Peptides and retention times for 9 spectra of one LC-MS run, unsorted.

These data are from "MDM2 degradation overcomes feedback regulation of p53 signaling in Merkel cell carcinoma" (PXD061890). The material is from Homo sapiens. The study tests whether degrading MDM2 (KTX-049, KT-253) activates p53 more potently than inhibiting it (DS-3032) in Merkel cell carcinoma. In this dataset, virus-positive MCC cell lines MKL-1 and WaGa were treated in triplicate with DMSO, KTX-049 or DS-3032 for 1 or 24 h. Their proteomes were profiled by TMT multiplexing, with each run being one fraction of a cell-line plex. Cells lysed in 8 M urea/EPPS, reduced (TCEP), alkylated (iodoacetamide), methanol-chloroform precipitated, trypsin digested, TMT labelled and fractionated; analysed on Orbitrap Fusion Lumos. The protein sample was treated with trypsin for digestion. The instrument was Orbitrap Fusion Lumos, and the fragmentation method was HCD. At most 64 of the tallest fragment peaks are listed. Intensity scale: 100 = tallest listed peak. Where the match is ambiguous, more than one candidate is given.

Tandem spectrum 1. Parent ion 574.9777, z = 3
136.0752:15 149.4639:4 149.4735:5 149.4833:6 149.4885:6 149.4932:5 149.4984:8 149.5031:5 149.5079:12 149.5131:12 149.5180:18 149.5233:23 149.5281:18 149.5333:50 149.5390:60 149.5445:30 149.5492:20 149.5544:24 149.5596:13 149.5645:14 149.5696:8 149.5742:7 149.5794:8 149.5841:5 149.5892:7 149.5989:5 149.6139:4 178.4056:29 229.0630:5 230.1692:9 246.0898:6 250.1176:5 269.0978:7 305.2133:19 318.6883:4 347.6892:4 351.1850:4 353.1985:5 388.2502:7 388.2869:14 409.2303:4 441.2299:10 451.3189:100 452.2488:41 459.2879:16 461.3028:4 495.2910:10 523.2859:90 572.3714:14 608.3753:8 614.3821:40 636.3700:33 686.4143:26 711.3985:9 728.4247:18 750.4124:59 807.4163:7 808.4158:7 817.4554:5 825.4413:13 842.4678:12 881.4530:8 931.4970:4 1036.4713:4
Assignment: [TMTpro]-M[Oxidation]ALNMNNYK[TMTpro]
Match confidence: near certain, 99%
Next best: none close
Fragment ions: y1 451.3189, y2 614.3821, y3 728.4247, y4 842.4678, b1 452.2488, b2 523.2859, b3 636.3700, b4 750.4124, b5 881.4530, y3-NH3 711.3985, y4-NH3 825.4413, b2-CH4SO 459.2879, b3-CH4SO 572.3714, b4-CH4SO 686.4143, b5-CH4SO 817.4554, b6-CH4SO 931.4970, a2 495.2910, a3 608.3753, internal NM 246.0898, immonium Y 136.0752, cleaved tag 305.2133
RT: 21.9 min

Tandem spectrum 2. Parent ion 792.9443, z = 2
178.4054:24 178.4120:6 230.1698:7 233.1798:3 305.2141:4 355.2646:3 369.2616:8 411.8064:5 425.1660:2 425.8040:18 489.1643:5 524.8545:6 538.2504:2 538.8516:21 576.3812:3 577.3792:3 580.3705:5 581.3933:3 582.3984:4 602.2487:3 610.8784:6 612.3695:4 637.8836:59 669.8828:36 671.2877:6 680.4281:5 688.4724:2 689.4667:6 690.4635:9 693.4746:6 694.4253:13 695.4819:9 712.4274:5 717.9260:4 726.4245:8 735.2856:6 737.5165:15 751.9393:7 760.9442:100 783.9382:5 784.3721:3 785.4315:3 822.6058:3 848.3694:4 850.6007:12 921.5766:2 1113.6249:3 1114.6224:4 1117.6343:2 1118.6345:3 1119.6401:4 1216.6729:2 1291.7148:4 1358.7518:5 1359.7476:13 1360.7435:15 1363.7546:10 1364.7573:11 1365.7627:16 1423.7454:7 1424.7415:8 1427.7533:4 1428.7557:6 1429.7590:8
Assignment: [TMTpro]-K[TMTpro]LPEM[Oxidation]DID
Match confidence: near certain, 99%
Next best: none close
Fragment ions: y6 735.2856, y7 848.3694, b1 737.5165, b2 850.6007, b4++ 538.8516, b5++ 612.3695, b6++ 669.8828, b7++ 726.4245, y6-CH4SO 671.2877, y7-CH4SO 784.3721, a2 822.6058, precursor-CH4SO++ 760.9442, precursor-H2O++ 783.9382, cleaved tag 305.2141
RT: 19.9 min

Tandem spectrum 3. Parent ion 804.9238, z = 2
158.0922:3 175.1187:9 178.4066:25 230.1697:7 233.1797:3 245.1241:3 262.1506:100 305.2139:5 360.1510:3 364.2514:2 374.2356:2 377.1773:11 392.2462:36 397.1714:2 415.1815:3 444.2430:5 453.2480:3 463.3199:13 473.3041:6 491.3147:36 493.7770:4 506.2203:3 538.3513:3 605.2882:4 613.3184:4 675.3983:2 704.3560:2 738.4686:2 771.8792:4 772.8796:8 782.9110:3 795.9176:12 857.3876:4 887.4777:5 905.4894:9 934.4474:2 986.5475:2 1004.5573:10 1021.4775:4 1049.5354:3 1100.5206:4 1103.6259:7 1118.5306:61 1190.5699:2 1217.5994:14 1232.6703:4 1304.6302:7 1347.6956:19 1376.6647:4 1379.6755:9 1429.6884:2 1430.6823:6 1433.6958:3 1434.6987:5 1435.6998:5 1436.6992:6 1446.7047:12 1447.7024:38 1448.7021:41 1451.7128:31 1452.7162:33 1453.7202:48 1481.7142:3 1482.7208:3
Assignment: [TMTpro]-SVPSETVVEDSR
Match confidence: near certain, 99%
Next best: none close
Fragment ions: y1 175.1187, y2 262.1506, y3 377.1773, y4 506.2203, y5 605.2882, y6 704.3560, y8 934.4474, y9 1021.4775, y10 1118.5306, y11 1217.5994, b1 392.2462, b2 491.3147, b4 675.3983, b6 905.4894, b7 1004.5573, b8 1103.6259, b9 1232.6703, b10 1347.6956, y1-NH3 158.0922, y2-NH3 245.1241, y3-NH3 360.1510, y10-H2O 1100.5206, b2-H2O 473.3041, b6-H2O 887.4777, b7-H2O 986.5475, a1 364.2514, a2 463.3199, precursor-H2O++ 795.9176, internal PSET 415.1815, internal PSETVV 613.3184, cleaved tag 305.2139
RT: 11.9 min

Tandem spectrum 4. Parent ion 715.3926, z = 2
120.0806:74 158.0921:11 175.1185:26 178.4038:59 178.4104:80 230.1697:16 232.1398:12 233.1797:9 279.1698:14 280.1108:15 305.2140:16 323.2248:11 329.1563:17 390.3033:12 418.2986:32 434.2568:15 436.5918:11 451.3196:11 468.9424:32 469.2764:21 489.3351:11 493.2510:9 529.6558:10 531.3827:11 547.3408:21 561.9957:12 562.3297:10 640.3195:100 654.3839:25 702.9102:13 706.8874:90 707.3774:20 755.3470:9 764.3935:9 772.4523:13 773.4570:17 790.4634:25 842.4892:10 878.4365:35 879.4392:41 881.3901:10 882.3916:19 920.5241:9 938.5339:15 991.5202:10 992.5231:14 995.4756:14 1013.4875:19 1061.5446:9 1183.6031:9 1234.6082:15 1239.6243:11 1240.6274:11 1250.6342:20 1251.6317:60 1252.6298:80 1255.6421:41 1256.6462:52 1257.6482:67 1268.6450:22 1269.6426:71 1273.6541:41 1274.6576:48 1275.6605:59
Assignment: [TMTpro]-LLQDYFNGR
Match confidence: near certain, 98%
Next best: none close
Fragment ions: y1 175.1185, y2 232.1398, y4 493.2510, b1 418.2986, b2 531.3827, y1-NH3 158.0921, y3-NH3 329.1563, y7-H2O 881.3901, a1 390.3033, immonium F 120.0806, cleaved tag 305.2140
RT: 70.8 min

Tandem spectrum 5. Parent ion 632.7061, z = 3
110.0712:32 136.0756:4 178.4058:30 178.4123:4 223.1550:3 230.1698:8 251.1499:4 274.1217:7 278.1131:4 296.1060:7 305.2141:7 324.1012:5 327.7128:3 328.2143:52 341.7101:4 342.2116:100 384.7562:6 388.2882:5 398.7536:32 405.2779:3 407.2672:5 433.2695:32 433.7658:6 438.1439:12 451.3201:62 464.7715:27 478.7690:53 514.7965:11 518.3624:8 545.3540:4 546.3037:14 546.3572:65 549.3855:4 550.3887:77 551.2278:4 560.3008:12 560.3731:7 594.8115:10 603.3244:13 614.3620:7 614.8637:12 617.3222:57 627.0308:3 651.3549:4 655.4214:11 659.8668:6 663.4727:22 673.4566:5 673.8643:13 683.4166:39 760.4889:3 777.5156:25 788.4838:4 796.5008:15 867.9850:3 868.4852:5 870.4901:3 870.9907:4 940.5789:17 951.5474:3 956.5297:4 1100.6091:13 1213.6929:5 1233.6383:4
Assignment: [TMTpro]-QLHLC[Carbamidomethyl]YNIVK[TMTpro]
Match confidence: near certain, 99%
Next best: none close
Fragment ions: y1 451.3201, y2 550.3887, y3 663.4727, y4 777.5156, y5 940.5789, y6 1100.6091, y7 1213.6929, b1 433.2695, b2 546.3572, b3 683.4166, b3++ 342.2116, b4 796.5008, b4++ 398.7536, b5 956.5297, b5++ 478.7690, b6++ 560.3008, b7 1233.6383, b7++ 617.3222, b8++ 673.8643, y4-NH3 760.4889, a1 405.2779, a2 518.3624, a3 655.4214, precursor-NH3+++ 627.0308, internal LH-CO 223.1550, internal LH 251.1499, internal LC[Carbamidomethyl] 274.1217, internal YN 278.1131, internal C[Carbamidomethyl]Y-CO 296.1060, internal C[Carbamidomethyl]Y 324.1012, internal C[Carbamidomethyl]YN 438.1439, internal LC[Carbamidomethyl]YN 551.2278, immonium H 110.0712, immonium Y 136.0756, cleaved tag 305.2141
RT: 41.3 min

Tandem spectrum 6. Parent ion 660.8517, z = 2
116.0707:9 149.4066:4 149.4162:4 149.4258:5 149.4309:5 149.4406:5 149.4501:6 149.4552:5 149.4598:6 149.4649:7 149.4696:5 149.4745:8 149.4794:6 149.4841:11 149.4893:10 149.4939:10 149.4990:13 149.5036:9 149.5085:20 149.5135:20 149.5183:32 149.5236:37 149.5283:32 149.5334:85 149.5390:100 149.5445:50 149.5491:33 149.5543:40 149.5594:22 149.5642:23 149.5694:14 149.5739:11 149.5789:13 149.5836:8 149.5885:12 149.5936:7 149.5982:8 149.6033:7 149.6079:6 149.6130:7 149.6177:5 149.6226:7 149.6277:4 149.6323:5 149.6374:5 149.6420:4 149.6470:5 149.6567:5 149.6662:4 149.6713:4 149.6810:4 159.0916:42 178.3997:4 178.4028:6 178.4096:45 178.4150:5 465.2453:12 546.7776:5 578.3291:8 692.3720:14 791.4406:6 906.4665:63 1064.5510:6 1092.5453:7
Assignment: [TMTpro]-C[Carbamidomethyl]LNVDWIP
Match confidence: near certain, 99%
Next best: none close
Fragment ions: y1 116.0707, b1 465.2453, b2 578.3291, b3 692.3720, b4 791.4406, b5 906.4665, b6 1092.5453, a6 1064.5510, immonium W 159.0916
RT: 73.5 min

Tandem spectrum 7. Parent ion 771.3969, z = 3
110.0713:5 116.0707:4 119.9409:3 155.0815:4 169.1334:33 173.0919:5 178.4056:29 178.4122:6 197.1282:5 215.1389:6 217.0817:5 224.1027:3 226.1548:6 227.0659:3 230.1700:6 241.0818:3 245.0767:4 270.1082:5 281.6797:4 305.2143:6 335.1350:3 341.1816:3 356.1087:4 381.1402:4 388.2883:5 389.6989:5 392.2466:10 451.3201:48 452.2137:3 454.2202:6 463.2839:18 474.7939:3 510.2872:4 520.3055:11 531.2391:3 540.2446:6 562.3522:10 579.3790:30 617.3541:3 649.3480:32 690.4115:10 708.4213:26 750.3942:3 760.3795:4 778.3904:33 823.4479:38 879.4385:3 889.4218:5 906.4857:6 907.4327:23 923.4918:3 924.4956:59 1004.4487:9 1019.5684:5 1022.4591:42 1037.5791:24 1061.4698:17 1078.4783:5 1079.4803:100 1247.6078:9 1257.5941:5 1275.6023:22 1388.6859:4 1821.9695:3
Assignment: [TMTpro]-SAGEEEDGPVLTDEQK[TMTpro]
Match confidence: near certain, 99%
Next best: none close
Fragment ions: y1 451.3201, y2 579.3790, y3 708.4213, y4 823.4479, y5 924.4956, y6 1037.5791, y8++ 617.3541, b1 392.2466, b2 463.2839, b3 520.3055, b4 649.3480, b5 778.3904, b6 907.4327, b7 1022.4591, b8 1079.4803, b10 1275.6023, b11 1388.6859, y2-NH3 562.3522, y2-NH3++ 281.6797, y3-H2O 690.4115, y5-H2O 906.4857, y6-H2O 1019.5684, y6-H2O++ 510.2872, b5-H2O 760.3795, b6-H2O 889.4218, b7-H2O 1004.4487, b8-H2O 1061.4698, b10-H2O 1257.5941, a5 750.3942, a6 879.4385, a10 1247.6078, internal GP 155.0815, internal PV-CO 169.1334, internal PV 197.1282, internal LT 215.1389, internal TD 217.0817, internal ED-H2O 227.0659, internal ED 245.0767, internal DGP 270.1082, cleaved tag 305.2143
RT: 16.5 min

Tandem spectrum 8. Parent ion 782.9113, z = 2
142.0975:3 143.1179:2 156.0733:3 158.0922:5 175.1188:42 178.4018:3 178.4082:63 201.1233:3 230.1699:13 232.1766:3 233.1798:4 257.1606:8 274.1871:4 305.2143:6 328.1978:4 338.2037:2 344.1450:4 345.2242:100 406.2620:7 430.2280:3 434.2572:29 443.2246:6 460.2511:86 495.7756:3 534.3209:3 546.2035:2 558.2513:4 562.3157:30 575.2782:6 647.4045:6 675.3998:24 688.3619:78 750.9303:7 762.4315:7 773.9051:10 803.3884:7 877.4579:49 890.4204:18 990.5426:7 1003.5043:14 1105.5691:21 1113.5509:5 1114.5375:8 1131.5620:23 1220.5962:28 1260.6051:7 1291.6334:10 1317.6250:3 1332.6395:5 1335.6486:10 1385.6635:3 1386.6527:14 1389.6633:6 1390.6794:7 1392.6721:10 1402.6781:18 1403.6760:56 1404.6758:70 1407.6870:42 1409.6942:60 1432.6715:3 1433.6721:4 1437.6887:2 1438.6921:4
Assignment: [TMTpro]-EQISDIDDAVR
Match confidence: near certain, 99%
Next best: none close
Fragment ions: y1 175.1188, y2 274.1871, y3 345.2242, y4 460.2511, y5 575.2782, y6 688.3619, y7 803.3884, y8 890.4204, y9 1003.5043, y10 1131.5620, b1 434.2572, b2 562.3157, b3 675.3998, b4 762.4315, b5 877.4579, b6 990.5426, b7 1105.5691, b8 1220.5962, b9 1291.6334, y1-NH3 158.0922, y2-NH3 257.1606, y3-NH3 328.1978, y4-NH3 443.2246, y5-NH3 558.2513, y10-H2O 1113.5509, y10-NH3 1114.5375, a1 406.2620, a2 534.3209, a3 647.4045, precursor-H2O++ 773.9051, internal IS 201.1233, internal DID 344.1450, cleaved tag 305.2143
RT: 20.1 min

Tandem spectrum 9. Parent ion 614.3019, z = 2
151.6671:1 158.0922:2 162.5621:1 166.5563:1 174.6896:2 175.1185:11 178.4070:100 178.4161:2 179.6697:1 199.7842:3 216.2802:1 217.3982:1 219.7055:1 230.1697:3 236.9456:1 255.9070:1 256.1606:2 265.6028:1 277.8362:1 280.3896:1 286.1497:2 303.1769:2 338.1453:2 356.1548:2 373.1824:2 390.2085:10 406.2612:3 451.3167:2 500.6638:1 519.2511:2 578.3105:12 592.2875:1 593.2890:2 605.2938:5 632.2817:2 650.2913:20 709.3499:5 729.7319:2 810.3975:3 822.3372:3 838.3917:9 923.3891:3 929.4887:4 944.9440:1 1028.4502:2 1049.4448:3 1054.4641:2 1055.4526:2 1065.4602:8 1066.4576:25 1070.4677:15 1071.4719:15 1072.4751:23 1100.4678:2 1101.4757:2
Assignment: [TMTpro]-TGDMESQR
Match confidence: near certain, 99%
Next best: none close
Fragment ions: y1 175.1185, y2 303.1769, y3 390.2085, y4 519.2511, y5 650.2913, y7 822.3372, b1 406.2612, b3 578.3105, b4 709.3499, b5 838.3917, y1-NH3 158.0922, y2-NH3 286.1497, y3-NH3 373.1824, y5-H2O 632.2817, a5 810.3975, precursor-H2O++ 605.2938
RT: 6.0 min